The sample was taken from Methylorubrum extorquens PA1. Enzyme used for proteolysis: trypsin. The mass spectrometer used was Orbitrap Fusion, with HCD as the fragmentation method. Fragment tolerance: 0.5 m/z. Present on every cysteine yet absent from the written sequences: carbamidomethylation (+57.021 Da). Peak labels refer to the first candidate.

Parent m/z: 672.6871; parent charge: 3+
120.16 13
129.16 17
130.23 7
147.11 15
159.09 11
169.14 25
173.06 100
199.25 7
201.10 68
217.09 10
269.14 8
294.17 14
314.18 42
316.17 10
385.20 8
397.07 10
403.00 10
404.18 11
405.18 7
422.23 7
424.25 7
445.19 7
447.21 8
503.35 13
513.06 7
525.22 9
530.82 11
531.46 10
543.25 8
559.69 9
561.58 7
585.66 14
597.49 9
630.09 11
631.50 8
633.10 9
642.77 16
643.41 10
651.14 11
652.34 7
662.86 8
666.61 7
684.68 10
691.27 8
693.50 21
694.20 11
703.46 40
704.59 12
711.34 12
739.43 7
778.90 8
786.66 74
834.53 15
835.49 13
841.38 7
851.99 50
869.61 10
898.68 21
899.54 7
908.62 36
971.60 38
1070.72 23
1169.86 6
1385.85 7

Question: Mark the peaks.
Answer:
Imm-F: 120.16
y1-H2O: 129.16
y1: 147.11
Imm-W: 159.09
a2: 173.06
b2: 201.10
y2: 294.17
b3: 314.18
b5++: 316.17
y3-H2O: 404.18
y3: 422.23
b7++: 424.25
b4: 445.19
y10++: 585.66
b5: 631.50
y11++: 642.77
y12++: 693.50
y6: 703.46
y6 iso1: 704.59
y13++: 786.66
y7: 834.53
y14++: 851.99
y15++: 908.62
y8: 971.60
y9: 1070.72
y10: 1169.86
y12: 1385.85

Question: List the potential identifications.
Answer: SLLMWTDVVHMPAIQFK 99%